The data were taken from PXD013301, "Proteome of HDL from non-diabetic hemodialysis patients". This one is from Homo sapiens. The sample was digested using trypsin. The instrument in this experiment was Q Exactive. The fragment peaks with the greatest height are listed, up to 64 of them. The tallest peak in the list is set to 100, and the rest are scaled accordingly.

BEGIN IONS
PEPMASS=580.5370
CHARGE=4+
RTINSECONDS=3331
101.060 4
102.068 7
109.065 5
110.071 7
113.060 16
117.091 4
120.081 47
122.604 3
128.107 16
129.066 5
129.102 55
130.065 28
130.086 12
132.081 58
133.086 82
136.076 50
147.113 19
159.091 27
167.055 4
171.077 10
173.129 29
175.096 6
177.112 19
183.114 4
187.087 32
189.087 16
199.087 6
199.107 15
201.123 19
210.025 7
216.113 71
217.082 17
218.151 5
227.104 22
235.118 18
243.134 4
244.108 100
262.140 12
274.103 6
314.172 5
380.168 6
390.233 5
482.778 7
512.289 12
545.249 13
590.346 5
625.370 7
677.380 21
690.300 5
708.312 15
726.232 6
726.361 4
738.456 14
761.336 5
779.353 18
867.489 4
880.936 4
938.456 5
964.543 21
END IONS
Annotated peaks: y1 +K = 147.113 | y2 +D = 262.140 | y3 +K = 390.233 | y5 +TV = 590.346 | y6 +S = 677.380 | y15²⁺ = 880.936 | y16²⁺ +D = 938.456 | b2 +GW = 244.108 | y1-H2O = 129.102 | y1-NH3 = 130.086 | a2 = 216.113 | internal-TDG = 274.103 | immonium F = 120.081 | immonium Y = 136.076 | immonium W = 159.091
Candidate sequences: {"GWVTDGFSSLKDYWSTVKDK": 0.90}
Elemental formula: C107H155N25O33 | Precursor error: -1.3 ppm | Intensity explained: 42% | Backbone bonds with an ion: 8 of 19 | Measured neutral mass: 2318.119 Da